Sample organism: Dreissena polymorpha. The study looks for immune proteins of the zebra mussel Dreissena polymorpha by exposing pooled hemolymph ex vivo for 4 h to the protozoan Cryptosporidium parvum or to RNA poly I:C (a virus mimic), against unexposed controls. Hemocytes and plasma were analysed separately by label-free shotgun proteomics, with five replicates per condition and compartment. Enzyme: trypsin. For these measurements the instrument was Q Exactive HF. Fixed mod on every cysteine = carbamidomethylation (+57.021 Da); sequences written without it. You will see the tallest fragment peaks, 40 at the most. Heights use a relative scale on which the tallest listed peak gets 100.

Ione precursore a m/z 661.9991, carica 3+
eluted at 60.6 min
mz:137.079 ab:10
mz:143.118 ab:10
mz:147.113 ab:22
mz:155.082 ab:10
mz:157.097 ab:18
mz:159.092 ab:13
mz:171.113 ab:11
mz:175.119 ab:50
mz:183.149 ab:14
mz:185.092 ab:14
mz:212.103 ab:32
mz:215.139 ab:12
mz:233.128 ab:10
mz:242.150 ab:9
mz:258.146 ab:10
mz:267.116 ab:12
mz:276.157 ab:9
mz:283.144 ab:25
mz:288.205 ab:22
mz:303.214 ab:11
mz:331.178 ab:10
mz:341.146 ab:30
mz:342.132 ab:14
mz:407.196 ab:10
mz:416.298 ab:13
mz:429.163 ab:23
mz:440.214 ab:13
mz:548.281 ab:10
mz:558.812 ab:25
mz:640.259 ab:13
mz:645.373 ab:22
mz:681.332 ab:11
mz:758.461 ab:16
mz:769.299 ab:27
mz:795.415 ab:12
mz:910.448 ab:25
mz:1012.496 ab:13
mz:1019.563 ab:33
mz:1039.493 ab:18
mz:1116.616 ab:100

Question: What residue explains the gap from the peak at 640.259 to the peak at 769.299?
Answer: The observed gap, 129.040, agrees with the residue mass of glutamate (E), 129.043.

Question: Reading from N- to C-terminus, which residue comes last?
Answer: R, that is, arginine.

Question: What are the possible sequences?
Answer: SPEDPNEVPGGFLNDIKR
Conf.: confident

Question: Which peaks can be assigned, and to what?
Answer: 155.082 -> internal-PG; 157.097 -> a2; 175.119 -> y1; 185.092 -> b2; 212.103 -> internal-PN; 303.214 -> y2; 341.146 -> internal-PNE; 342.132 -> internal-PED; 416.298 -> y3; 429.163 -> b4; 440.214 -> internal-PNEV; 558.812 -> y10^2+; 640.259 -> b6; 645.373 -> y5; 769.299 -> b7; 1019.563 -> y9; 1116.616 -> y10

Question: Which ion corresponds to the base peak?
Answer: m/z 1116.616 is due to y10, that is, the last 10 residues (PGGFLNDIKR), charge 1+.